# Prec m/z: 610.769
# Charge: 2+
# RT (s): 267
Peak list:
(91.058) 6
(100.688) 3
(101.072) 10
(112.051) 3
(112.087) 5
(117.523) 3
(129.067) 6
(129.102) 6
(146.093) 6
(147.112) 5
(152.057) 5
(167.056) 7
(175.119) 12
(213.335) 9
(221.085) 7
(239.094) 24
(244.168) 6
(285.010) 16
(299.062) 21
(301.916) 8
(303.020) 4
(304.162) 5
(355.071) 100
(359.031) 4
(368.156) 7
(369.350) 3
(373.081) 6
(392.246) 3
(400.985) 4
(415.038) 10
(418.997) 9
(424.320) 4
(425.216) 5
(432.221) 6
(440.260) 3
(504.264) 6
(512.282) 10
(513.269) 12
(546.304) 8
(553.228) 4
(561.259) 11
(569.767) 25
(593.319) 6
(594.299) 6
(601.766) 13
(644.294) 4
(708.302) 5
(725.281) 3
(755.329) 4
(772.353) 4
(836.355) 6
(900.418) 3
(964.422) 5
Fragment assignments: 101.07 -> a1; 112.09 -> immonium R-NH3; 175.12 -> y1; 304.16 -> y2; 368.16 -> b3-NH3; 432.22 -> y3; 561.26 -> y4; 601.77 -> prec-H2O(2+); 708.30 -> y5; 836.36 -> y6; 900.42 -> y7-CH4SO; 964.42 -> y7
Peptide: QQQQM(+15.99)EQER - 99%
Intensity explained: 19% | Bond coverage: 7 of 8 | Taxon: Homo sapiens | Order taken from the database: none

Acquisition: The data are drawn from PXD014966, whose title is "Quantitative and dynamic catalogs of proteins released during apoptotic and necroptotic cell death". The biological source of the sample is Homo sapiens. The sample: time: 1 h; method: label-free. Protease used: trypsin. Fragmentation type: HCD.